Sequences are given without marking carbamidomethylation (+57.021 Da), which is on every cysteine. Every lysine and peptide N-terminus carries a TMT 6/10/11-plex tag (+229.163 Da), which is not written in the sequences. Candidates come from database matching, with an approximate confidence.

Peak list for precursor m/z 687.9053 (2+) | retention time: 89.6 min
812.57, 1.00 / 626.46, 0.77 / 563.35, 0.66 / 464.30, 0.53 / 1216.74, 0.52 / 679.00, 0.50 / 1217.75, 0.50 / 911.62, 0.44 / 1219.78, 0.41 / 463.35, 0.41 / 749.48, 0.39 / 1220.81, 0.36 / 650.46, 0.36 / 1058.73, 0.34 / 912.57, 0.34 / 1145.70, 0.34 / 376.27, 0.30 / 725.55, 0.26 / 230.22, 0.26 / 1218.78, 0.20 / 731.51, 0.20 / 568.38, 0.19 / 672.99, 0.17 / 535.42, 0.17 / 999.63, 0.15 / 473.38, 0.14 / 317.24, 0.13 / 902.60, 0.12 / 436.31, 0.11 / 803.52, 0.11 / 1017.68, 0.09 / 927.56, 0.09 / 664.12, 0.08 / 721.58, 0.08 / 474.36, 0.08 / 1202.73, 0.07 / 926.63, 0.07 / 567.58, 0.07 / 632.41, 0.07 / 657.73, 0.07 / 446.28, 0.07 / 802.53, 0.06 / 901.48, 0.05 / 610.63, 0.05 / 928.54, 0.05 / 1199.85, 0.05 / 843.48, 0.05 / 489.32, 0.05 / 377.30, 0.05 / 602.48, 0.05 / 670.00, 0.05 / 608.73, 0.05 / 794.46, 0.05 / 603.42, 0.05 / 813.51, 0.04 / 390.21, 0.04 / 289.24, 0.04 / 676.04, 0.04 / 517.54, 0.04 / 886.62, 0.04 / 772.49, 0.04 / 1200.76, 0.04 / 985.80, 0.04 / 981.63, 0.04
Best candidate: SFVSVYSK
Estimated confidence: confident, 99%
PTMs: only the fixed ones | Elemental formula: C59[13C]8H105N11[15N]2O17 | Monoisotopic mass: 1373.7960 Da | Backbone bonds with an ion: 7 of 7 | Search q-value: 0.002 | Measured neutral mass: 1373.796 Da | Peptide ends: one end was not made by the enzyme | Order not shown by the fragments: none
Identified fragments: a1+ (289.24), b1+ (317.24), y1+ (376.27), y1+ M+1 (377.30), a2+ (436.31), y2+ (463.35), b2+ (464.30), a3+ (535.42), b3+ (563.35), y3+ (626.46), b4-H2O+ (632.41), b4+ (650.46), parent-H2O++ (679.00), a5+ (721.58), y4+ (725.55), b5-H2O+ (731.51), b5+ (749.48), y5-H2O+ (794.46), y5+ (812.57), y5+ M+1 (813.51), y6+ (911.62), b7-H2O+ (981.63), b7+ (999.63), y7+ (1058.73)

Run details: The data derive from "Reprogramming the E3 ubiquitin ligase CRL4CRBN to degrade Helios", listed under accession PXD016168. Species of origin: Homo sapiens. Sample details: run type: fraction series; strain: Jurkat; material: cells; health: T-cell acute lymphoblastic leukemia cell line; time: 4 hours; tmt channels: vehicle (DMSO) x3, ALV1 1 µM, ALV2 1 µM; fraction: 17. The enzyme used for digestion was trypsin. Measured on Orbitrap Fusion Lumos (CID). Fragment m/z values are accurate only to about 0.5.